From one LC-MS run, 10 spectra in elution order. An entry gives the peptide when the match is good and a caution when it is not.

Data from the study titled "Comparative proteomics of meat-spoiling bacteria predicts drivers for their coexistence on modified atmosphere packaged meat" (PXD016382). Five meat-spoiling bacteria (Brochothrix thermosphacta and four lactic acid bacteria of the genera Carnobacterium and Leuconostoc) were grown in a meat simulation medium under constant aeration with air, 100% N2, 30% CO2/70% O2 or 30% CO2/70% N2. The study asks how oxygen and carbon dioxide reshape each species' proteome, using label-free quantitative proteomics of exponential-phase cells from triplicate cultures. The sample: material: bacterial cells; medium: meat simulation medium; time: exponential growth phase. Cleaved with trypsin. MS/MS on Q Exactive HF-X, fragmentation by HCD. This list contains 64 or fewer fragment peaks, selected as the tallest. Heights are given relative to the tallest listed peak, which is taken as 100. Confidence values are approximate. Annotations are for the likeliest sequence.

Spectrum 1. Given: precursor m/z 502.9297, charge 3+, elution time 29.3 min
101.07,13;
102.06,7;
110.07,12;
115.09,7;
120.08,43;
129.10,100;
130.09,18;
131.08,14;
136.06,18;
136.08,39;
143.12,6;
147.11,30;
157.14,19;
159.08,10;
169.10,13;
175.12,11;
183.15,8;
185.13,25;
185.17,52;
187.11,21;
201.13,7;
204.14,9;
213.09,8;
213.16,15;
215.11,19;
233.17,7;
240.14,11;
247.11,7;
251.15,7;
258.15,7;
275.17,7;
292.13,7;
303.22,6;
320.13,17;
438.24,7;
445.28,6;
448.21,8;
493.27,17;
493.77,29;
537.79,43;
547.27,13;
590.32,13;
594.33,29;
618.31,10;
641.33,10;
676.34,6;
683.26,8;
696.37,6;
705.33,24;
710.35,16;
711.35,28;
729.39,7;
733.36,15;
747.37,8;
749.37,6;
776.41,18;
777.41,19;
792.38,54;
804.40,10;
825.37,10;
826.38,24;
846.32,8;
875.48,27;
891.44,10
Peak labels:
101.07,Q immonium
102.06,E immonium
120.08,F immonium
129.10,y1-H2O
130.09,y1-NH3
147.11,y1
292.13,a3
303.22,y2
320.13,b3
438.24,y7²⁺
493.27,y8-H2O²⁺
537.79,y9²⁺
594.33,y10²⁺
696.37,y12²⁺
747.37,y6
875.48,y7
Best hit: DGFIAQKEEADRK
Probability correct: 99%
Lower-ranked matches: none
Intensity explained: 35% | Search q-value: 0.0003 | Measured neutral mass: 1505.767 Da | Residues whose order the peaks leave open: G2-F3, A5-Q6, E8-D11

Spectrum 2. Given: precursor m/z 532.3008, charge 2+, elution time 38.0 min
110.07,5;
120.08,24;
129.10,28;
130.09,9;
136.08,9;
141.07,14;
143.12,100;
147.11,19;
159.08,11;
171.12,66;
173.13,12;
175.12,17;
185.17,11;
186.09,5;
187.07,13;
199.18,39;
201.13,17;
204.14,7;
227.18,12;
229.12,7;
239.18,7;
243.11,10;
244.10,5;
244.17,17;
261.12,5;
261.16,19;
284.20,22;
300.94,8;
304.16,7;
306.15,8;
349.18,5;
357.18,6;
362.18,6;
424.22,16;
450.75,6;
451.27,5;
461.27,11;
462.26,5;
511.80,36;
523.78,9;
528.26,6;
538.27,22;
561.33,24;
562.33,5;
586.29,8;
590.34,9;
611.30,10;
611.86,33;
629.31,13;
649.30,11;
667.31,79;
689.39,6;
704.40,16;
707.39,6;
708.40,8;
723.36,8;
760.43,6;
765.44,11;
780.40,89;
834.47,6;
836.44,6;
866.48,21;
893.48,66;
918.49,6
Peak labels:
129.10,y1-H2O
130.09,y1-NH3
136.08,Y immonium
143.12,a2
147.11,y1
171.12,b2
199.18,internal II-CO
204.14,y2
227.18,internal II
244.10,internal EN
261.12,y5-NH3²⁺
261.16,y3
284.20,b3
357.18,internal IEN
424.22,y4
538.27,y5
649.30,y6-H2O
667.31,y6
780.40,y7
893.48,y8
Best hit: AVIIENYGGK
Probability correct: 99%
Lower-ranked matches: none
Intensity explained: 57% | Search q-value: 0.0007 | Measured neutral mass: 1062.587 Da | Residues whose order the peaks leave open: A1-V2
Likely interfering peptide: RADGQTVTGGSILYR, charge 3, m/z 531.96; its peaks: y1 175.12, y3 451.27, b5 528.26, b6 629.31, y7 765.44, y8 866.48

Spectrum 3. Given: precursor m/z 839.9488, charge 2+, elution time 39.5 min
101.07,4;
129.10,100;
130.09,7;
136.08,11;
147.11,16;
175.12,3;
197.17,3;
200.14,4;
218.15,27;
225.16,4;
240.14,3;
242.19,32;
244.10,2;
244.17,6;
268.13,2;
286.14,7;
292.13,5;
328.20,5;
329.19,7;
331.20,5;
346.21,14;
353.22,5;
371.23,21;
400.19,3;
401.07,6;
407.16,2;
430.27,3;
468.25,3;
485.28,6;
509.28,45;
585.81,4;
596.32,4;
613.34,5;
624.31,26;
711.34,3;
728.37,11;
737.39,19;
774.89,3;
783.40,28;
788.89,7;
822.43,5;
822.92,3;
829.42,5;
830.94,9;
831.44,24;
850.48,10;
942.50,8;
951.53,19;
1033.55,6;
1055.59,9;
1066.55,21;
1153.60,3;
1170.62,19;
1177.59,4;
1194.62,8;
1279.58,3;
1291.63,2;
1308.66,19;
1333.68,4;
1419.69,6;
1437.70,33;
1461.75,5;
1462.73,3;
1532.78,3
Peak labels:
101.07,Q immonium
129.10,y1-H2O
130.09,y1-NH3
136.08,Y immonium
147.11,y1
200.14,y2-H2O
218.15,y2
225.16,b2-NH3
242.19,b2
244.10,internal EN
292.13,internal YQ
328.20,y3-H2O
329.19,y3-NH3
346.21,y3
353.22,b3-H2O
371.23,b3
407.16,internal DYQ
468.25,b4-NH3
485.28,b4
509.28,y4
585.81,b10²⁺
613.34,b5
624.31,y5
711.34,b6-NH3
728.37,b6
737.39,y6
774.89,y13-NH3²⁺
783.40,y13²⁺
829.42,b7
830.94,precursor-H2O²⁺
831.44,precursor-NH3²⁺
850.48,y7
942.50,b8
951.53,y8
1055.59,b9
1066.55,y9
1170.62,b10
1177.59,y10-NH3
1194.62,y10
1291.63,y11-NH3
1308.66,y11
1333.68,b11
1419.69,y12-H2O
1437.70,y12
1461.75,b12
1532.78,b13
Best hit: LKENQDTLLDYQAK
Probability correct: 99%
Lower-ranked matches: none
Intensity explained: 90% | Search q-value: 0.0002 | Measured neutral mass: 1677.883 Da | Residues whose order the peaks leave open: none

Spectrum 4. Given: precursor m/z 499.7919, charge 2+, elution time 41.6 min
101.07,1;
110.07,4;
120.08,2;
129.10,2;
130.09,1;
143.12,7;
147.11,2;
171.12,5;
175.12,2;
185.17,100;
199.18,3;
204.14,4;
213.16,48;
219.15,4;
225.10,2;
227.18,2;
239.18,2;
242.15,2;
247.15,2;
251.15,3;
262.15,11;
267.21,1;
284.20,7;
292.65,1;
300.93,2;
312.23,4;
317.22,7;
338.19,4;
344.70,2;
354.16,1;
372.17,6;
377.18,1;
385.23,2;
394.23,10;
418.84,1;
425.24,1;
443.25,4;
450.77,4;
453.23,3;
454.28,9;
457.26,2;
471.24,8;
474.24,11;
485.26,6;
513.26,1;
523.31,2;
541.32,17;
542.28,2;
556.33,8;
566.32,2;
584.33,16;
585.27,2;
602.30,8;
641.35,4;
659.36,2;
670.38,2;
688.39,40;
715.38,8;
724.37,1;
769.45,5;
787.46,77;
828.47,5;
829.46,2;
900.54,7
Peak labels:
101.07,Q immonium
143.12,a2
171.12,b2
175.12,y1
262.15,y2
284.20,b3
292.65,y5-H2O²⁺
377.18,y3
474.24,y4
585.27,y5-NH3
602.30,y5
715.38,y6
828.47,y7
Best hit: GILLQPDSR
Probability correct: 90%
Lower-ranked matches: none
Intensity explained: 13% | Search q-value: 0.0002 | Measured neutral mass: 997.569 Da | Residues whose order the peaks leave open: G1-I2
Likely interfering peptide: VIVFSHLGK, charge 2, m/z 500.31; its peaks: y1 147.11, y2 204.14, b2 213.16, b3 312.23, y3 317.22, y4 454.28, y5 541.32, y6 688.39, y7 787.46, y8 900.54

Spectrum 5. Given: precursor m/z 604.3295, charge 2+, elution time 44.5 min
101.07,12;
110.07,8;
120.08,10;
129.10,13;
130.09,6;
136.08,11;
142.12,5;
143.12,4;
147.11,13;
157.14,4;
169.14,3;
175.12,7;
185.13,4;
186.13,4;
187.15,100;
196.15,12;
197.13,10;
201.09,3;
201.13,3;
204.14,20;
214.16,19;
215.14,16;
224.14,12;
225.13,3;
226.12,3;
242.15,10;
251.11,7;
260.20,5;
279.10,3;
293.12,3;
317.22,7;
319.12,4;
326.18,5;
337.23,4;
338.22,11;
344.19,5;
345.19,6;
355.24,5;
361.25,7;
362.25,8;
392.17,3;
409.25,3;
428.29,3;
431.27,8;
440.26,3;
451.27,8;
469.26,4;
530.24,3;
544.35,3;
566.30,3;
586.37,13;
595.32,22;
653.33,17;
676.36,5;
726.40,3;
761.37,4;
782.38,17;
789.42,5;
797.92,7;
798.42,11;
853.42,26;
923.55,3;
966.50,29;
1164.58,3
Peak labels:
101.07,a1
136.08,Y immonium
175.12,y1
214.16,a2
224.14,b2-H2O
225.13,b2-NH3
242.15,b2
337.23,b3-H2O
338.22,b3-NH3
355.24,b3
409.25,b4-NH3
451.27,y3
566.30,y4
595.32,precursor-H2O²⁺
653.33,y5
782.38,y6
853.42,y7
966.50,y8
Best hit: QLLAESDIYR
Probability correct: 99%
Lower-ranked matches: none
Intensity explained: 36% | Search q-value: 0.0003 | Measured neutral mass: 1206.644 Da | Residues whose order the peaks leave open: Q1-L2, I8-Y9

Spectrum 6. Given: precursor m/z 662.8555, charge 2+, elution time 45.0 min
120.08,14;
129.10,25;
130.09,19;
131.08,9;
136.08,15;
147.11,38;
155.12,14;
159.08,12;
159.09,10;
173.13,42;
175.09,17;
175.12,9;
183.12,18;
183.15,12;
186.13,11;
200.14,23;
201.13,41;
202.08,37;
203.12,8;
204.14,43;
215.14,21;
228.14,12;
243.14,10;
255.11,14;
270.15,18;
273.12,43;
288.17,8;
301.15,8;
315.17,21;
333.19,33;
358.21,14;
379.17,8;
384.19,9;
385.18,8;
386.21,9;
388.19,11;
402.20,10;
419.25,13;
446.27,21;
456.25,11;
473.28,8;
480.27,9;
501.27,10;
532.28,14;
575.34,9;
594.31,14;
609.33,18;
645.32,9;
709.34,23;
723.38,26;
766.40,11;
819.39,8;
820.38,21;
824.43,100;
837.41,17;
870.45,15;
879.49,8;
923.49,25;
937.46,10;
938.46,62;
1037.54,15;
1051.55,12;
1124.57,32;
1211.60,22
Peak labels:
129.10,y1-H2O
130.09,y1-NH3
136.08,Y immonium
147.11,y1
173.13,a2
183.12,b2-H2O
186.13,y2-H2O
201.13,b2
202.08,internal SN
204.14,y2
215.14,internal LE-CO
243.14,internal LE
270.15,b3-H2O
301.15,internal SNV
315.17,y3-H2O
379.17,internal TNY
384.19,b4-H2O
385.18,b4-NH3
388.19,internal SSNV
402.20,b4
446.27,y4
473.28,a5
501.27,b5
609.33,y5
723.38,y6
824.43,y7
923.49,y8
1037.54,y9
1124.57,y10
1211.60,y11
Best hit: LSSNVTNYLEGK
Probability correct: 90%
Lower-ranked matches: none
Intensity explained: 57% | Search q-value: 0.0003 | Measured neutral mass: 1323.696 Da | Residues whose order the peaks leave open: L9-E10
Likely interfering peptide: ASNLTQNNFWK, charge 2, m/z 661.84; its peaks: b2 159.08, b3 273.12, b4 386.21, y3 480.27, y4 594.31, y7 937.46

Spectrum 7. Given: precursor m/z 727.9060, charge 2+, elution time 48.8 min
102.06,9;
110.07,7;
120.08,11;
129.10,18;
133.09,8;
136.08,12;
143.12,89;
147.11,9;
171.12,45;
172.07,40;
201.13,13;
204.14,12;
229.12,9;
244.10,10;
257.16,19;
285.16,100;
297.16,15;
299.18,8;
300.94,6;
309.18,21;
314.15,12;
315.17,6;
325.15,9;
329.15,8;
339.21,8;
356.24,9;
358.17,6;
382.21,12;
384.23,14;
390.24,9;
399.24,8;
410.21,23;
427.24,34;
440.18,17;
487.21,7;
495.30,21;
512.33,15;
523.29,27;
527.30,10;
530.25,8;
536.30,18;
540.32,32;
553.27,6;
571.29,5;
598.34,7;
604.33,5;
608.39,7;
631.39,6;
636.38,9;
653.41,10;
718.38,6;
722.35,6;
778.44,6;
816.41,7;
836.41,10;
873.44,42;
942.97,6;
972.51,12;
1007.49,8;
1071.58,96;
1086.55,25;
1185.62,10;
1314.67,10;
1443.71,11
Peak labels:
102.06,E immonium
129.10,y1-H2O
147.11,y1
172.07,b2
257.16,a3
285.16,b3
297.16,internal VTN-H2O
315.17,internal VTN
384.23,b4
536.30,y10²⁺
631.39,y6
1071.58,y10
Best hit: GNLVPDEVTNGIVK
Probability correct: 90%
Lower-ranked matches: none
Intensity explained: 32% | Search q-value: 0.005 | Measured neutral mass: 1453.797 Da | Residues whose order the peaks leave open: G1-N2, P5-V8, T9-V13

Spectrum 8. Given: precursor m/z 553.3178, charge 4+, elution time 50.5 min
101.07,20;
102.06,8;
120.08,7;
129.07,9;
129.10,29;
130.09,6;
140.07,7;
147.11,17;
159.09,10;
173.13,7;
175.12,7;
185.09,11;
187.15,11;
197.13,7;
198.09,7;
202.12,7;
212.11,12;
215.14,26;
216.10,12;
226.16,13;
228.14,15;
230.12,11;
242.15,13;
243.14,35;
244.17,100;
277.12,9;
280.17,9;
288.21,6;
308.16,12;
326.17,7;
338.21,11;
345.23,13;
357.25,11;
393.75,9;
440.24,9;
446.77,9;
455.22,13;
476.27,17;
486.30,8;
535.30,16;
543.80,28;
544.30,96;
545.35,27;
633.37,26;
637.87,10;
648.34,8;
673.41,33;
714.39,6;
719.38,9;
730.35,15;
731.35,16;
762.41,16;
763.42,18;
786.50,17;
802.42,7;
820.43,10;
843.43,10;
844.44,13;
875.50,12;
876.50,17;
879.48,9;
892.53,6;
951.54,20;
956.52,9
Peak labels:
101.07,Q immonium
102.06,E immonium
129.10,y1-H2O
130.09,y1-NH3
147.11,y1
476.27,y8²⁺
637.87,y11-NH3²⁺
648.34,b6
719.38,b7
802.42,b8-H2O
820.43,b8
951.54,y8
Best hit: KGEYLGATVQVIPHITNEIK
Probability correct: 90%
Lower-ranked matches: none
Intensity explained: 16% | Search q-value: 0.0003 | Measured neutral mass: 2209.242 Da | Residues whose order the peaks leave open: K1-G6, V9-I12, P13-I19

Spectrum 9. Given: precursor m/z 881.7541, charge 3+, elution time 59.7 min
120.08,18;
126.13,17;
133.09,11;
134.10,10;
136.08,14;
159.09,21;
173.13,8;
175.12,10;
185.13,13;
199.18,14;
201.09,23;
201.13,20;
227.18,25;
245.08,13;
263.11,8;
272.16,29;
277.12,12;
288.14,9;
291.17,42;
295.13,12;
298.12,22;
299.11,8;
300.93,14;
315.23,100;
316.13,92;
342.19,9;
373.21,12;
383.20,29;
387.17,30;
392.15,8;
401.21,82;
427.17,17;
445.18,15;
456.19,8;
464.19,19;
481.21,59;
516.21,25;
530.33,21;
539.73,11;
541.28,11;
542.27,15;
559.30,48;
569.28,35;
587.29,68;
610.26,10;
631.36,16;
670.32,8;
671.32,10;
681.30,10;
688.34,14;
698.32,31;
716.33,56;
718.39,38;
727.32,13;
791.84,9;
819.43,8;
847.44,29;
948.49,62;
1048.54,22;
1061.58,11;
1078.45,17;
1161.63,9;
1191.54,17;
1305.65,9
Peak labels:
120.08,F immonium
136.08,Y immonium
175.12,y1
392.15,internal FDE
539.73,b9²⁺
631.36,y6
718.39,y7
727.32,b12²⁺
791.84,b13²⁺
847.44,y8
948.49,y9
1061.58,y10
1078.45,b9
1191.54,b10
1305.65,y12
Best hit: MGYFHADQQLFDEITESTGALNR
Probability correct: 90%
Lower-ranked matches: none
Intensity explained: 19% | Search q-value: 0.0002 | Measured neutral mass: 2642.240 Da | Residues whose order the peaks leave open: M1-Q9, T18-N22

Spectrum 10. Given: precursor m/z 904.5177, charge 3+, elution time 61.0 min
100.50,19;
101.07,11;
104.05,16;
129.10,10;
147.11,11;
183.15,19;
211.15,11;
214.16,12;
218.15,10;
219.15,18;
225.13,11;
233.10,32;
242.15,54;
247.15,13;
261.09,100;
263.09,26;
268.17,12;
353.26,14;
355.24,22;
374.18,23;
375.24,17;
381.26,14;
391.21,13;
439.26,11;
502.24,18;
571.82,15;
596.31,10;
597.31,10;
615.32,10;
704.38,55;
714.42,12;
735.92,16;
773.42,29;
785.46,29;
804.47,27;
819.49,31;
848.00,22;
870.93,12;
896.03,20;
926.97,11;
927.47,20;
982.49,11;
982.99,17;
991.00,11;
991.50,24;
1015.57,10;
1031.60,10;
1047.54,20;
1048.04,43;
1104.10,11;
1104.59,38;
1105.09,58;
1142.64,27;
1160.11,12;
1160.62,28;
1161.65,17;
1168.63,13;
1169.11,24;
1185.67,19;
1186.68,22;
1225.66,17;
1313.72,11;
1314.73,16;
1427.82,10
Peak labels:
391.21,b4
571.82,y10²⁺
704.38,y6
735.92,b13²⁺
785.46,b14²⁺
1142.64,y10
Best hit: GPVHLNFPLREPLVPILDPSPFTR
Probability correct: 60%
Lower-ranked matches: none
Measured neutral mass: 2710.531 Da